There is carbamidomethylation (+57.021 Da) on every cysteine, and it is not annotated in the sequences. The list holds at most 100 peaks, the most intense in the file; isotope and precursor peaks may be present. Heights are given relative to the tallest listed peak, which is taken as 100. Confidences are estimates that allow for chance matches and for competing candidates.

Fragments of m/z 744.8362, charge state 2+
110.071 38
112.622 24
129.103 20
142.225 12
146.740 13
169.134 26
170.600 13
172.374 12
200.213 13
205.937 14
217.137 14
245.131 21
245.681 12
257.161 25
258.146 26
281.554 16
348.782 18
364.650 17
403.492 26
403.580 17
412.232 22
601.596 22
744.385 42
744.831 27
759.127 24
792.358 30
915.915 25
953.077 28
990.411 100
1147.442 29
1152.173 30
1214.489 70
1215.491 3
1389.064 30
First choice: LMNNSHGVDSHQK with a sodium ion in place of a proton (+21.982 Da); the site is not settled (0.40)
Neutral mass: 1487.658 Da
Peak assignments: 110.07 [imm(H)] | 129.10 [y1-H2O] | 217.14 [a2] | 245.13 [b2] | 257.16 [y2-H2O] | 258.15 [y2-NH3] | 412.23 [y3] | 744.83 [parent++] | 792.36 [y7] | 990.41 [b9] | 1214.49 [b11] | 1215.49 [b11 isotope]

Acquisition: Material from Schistosoma mansoni was analysed. Experimental condition: material: esophageal fragment; time: adult, 45 days after mouse infection. Protein cleavage by trypsin.